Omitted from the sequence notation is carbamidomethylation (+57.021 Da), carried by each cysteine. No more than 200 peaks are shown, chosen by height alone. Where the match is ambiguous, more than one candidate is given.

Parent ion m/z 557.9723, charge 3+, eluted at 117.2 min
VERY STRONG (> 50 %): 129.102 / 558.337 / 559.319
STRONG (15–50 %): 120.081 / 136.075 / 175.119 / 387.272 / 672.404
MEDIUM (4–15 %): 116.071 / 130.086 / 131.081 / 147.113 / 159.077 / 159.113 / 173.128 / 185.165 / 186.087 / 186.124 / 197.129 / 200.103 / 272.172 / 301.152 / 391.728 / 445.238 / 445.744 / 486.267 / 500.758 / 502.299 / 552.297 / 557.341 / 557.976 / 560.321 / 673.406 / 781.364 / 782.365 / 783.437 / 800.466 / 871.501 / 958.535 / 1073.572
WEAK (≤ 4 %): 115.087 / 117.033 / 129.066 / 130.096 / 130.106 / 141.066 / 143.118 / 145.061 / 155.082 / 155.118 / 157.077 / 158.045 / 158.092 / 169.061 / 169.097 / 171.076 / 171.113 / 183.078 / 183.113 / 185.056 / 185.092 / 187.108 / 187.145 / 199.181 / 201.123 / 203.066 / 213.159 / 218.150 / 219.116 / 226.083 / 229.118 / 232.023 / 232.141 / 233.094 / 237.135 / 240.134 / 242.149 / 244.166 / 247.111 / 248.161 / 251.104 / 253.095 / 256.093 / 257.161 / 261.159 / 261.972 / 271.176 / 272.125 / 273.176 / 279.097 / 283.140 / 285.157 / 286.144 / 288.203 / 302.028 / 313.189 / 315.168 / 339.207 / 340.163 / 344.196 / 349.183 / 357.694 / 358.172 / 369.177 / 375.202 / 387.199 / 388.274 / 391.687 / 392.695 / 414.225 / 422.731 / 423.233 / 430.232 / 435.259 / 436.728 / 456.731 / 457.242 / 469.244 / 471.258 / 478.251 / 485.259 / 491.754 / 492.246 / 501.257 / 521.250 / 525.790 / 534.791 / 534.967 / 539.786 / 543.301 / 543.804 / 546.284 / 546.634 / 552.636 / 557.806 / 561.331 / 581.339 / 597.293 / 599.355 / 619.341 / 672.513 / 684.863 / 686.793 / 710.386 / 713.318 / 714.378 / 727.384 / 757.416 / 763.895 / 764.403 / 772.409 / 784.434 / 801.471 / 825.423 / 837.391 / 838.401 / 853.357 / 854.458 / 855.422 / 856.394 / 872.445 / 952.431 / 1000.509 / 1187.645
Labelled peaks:
672.404 y6
175.119 y1
387.272 y3
800.466 y7
783.437 y7-NH3
673.406 y6+i
552.297 precursor-NH3^3
391.728 y7-H2O^2
502.299 y4
186.124 b2
159.077 internal SA
557.976 precursor^3
1073.572 y10
131.081 internal SA-CO
500.758 b10^2
958.535 y9
301.152 b3
185.165 internal VL-CO
486.267 b5
200.103 internal AQ
871.501 y8
714.378 b7
772.409 y15^2
492.246 b10-NH3^2
288.203 y2
357.694 b7^2
436.728 b9^2
552.636 precursor-NH3^3+i
764.403 y15-NH3^2+i
158.092 y1-NH3
763.895 y15-NH3^2
340.163 b4-H2O
242.149 internal QL
471.258 y9-NH3^2
271.176 y2-NH3
1000.509 b10
599.355 b6
501.257 b10^2+i
213.159 internal VL
872.445 b9
203.066 internal DS
201.123 internal ID-CO
141.066 internal SA-H2O
801.471 y7+i
143.118 internal LG-CO
272.125 internal GDV
491.754 b10-H2O^2
349.183 b7-NH3^2
185.056 internal DS-H2O
469.244 b5-NH3
169.097 b2-NH3
358.172 b4
313.189 internal AQL
388.274 y3+i
229.118 internal ID
784.434 y7-NH3+i
283.140 b3-H2O
171.076 b4-NH3^2
855.422 b9-NH3
581.339 b6-H2O
171.113 internal LG
Peptide: KGDGKIDSAQLGDVLR (almost certain, 99%)
Molecular formula: C70H122N22O25
Error: -0.0 ppm
Matched intensity: 38%
Backbone bonds with an ion: 14 of 15
Measured neutral mass: 1670.895 Da

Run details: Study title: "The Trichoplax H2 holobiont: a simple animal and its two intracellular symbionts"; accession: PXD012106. Sample organism: Trichoplax sp. H2. The sample: material: whole animals. Protease used: trypsin. Instrument and fragmentation method: Q Exactive, HCD.